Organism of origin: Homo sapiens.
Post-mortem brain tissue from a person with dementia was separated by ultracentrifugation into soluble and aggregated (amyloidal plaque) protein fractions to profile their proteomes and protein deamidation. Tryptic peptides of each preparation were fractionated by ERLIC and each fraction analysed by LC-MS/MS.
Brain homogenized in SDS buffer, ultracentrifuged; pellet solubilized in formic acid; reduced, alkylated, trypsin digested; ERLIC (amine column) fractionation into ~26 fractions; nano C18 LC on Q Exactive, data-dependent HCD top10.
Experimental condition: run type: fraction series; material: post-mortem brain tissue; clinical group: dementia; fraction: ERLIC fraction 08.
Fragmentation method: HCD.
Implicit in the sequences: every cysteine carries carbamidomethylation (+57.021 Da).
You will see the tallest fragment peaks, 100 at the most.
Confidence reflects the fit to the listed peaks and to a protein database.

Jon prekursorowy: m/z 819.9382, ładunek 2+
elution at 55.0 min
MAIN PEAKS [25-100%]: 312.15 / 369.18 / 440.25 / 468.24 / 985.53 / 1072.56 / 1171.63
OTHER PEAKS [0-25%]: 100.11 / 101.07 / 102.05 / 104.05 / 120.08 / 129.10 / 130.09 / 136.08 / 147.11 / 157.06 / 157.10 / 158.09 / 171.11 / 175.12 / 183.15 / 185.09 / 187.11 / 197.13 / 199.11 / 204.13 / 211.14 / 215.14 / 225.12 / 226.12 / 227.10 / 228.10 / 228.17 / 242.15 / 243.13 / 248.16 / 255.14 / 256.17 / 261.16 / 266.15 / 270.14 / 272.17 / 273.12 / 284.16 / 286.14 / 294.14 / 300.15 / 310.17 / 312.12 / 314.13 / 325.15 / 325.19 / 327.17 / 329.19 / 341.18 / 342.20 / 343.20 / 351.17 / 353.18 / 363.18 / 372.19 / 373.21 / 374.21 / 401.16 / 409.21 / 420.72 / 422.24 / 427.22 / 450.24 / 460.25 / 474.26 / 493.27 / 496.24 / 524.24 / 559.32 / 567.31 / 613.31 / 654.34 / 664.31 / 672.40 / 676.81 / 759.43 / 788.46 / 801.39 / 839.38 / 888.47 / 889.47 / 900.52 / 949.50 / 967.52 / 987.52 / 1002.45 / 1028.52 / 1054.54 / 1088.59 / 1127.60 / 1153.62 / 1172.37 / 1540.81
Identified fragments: {"175.12": "y1", "272.17": "y2", "373.21": "y3", "460.25": "y4", "559.32": "y5", "672.40": "y6", "759.43": "y7", "985.53": "y9", "493.27": "y9(2+)", "1072.56": "y10", "1171.63": "y11", "312.15": "b3", "369.18": "b4", "468.24": "b5", "567.31": "b6", "654.34": "b7", "158.09": "y1-NH3", "255.14": "y2-NH3", "967.52": "y9-H2O", "1153.62": "y11-H2O", "294.14": "b3-H2O", "351.17": "b4-H2O", "185.09": "a2", "284.16": "a3", "341.18": "a4", "440.25": "a5", "129.10": "int. VG-CO", "157.10": "int. VG", "171.11": "int. TP-CO", "187.11": "int. VS", "199.11": "int. TP", "227.10": "int. PE", "256.17": "int. VGV", "286.14": "int. STP", "314.13": "int. SPE", "401.16": "int. SPES", "427.22": "int. PESL", "613.31": "int. PESLVS", "101.07": "imm. Q", "102.05": "imm. E"}
Top candidate: (-17.03)-QTVGVVSPESLVSTPR
Conf.: near certain
PTMs: cyclisation to pyroglutamate on the N-terminus; Mass error: -0.4 ppm; Matched intensity: 77%; Bonds covered: 12 of 15; Source protein: Anillin (ANLN, Q9NQW6); Residues: 615-630